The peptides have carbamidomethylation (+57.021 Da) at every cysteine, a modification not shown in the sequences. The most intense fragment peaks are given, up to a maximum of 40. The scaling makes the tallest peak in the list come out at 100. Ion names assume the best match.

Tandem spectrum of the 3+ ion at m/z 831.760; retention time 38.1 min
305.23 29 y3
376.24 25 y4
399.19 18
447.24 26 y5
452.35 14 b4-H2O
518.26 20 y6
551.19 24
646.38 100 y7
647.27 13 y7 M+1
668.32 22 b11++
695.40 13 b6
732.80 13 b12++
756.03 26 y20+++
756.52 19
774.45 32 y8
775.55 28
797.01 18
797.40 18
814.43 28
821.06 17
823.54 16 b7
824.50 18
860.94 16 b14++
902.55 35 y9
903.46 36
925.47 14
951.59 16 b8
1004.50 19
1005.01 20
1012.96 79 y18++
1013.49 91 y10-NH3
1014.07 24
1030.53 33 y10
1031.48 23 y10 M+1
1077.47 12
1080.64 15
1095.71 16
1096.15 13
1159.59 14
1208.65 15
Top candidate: LDLKPQQQQQQQQQQQAAASAK (99%)
Modified residues: none
Chemical formula: C103H173N35O37
Share of listed intensity explained: 62%
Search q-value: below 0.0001
Organism: Prymnesium parvum
Measured neutral mass: 2492.258 Da

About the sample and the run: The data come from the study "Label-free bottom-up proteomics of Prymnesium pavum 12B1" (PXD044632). Sample from Prymnesium parvum. Sample details: strain: 12B1; material: lyophilized cell pellet; extract: tryptic peptides (urea/SDS lysate). The protease used was trypsin. Mass spectrometer Orbitrap Fusion, fragmentation CID. MS2 resolution: low (0.5 m/z tolerance).